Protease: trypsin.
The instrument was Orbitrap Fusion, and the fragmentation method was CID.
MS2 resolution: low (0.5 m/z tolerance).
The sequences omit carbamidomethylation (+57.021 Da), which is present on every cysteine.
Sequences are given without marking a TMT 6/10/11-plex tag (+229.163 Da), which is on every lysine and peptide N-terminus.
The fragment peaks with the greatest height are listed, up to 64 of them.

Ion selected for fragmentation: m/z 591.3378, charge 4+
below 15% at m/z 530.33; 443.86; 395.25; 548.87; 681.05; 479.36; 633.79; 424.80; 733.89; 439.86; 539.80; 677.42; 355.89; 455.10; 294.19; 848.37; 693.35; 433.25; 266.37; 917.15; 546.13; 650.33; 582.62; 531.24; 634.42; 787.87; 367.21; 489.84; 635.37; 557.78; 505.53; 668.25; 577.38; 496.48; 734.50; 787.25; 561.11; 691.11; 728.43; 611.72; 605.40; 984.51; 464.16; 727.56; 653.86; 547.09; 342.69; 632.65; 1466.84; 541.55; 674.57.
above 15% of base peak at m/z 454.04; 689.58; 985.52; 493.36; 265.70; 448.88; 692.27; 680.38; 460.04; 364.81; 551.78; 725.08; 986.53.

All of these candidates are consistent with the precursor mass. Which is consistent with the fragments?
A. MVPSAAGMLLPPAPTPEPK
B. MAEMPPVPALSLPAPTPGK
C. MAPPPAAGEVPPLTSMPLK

Pick B, MAEMPPVPALSLPAPTPGK. Matches among the b and y ions: 3 for A, 15 for B and 3 for C.

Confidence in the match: 0.99
Ion assignments: 265.70 is y3^2 | 364.81 is y5^2 | 395.25 is b5^2 | 433.25 is y2 | 443.86 is b6^2 | 448.88 is y7^2 | 493.36 is b7^2 | 505.53 is y8^2 | 530.33 is y3 | 531.24 is y3 iso1 | 548.87 is y9^2 | 561.11 is b3 | 577.38 is b9^2 | 605.40 is y10^2 | 633.79 is b10^2 | 677.42 is b11^2 | 680.38 is y12-H2O^2 | 689.58 is y12^2 | 692.27 is b4 | 693.35 is b4 iso1 | 725.08 is b12-H2O^2 | 728.43 is y5 | 733.89 is b12^2 | 917.15 is b16^2 | 985.52 is b7 | 986.53 is b7 iso1 | 1466.84 is b12